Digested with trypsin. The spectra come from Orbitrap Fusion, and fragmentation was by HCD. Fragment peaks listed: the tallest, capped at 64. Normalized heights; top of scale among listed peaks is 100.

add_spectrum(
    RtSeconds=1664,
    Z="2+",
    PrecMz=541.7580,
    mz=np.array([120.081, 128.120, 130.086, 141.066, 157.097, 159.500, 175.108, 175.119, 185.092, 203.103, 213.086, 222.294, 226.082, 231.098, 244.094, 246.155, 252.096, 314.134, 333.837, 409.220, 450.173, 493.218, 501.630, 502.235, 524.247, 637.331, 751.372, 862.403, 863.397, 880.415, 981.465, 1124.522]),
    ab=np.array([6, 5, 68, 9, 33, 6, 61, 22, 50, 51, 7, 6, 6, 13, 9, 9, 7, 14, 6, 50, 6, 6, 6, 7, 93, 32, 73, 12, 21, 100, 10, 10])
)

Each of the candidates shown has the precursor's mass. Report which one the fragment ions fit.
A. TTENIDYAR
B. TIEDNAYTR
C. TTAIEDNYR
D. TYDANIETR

A
Matched b and y fragment ions: 9 for A, 2 for B, 4 for C and 2 for D.

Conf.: high, 99%
Fragment annotation: 175.108 a2, 175.119 y1, 185.092 b2-H2O, 203.103 b2, 213.086 int(TE-H2O), 226.082 int(EN-H2O), 231.098 int(TE), 244.094 int(EN), 246.155 y2, 314.134 b3-H2O, 409.220 y3, 524.247 y4, 637.331 y5, 751.372 y6, 862.403 y7-H2O, 863.397 y7-NH3, 880.415 y7, 981.465 y8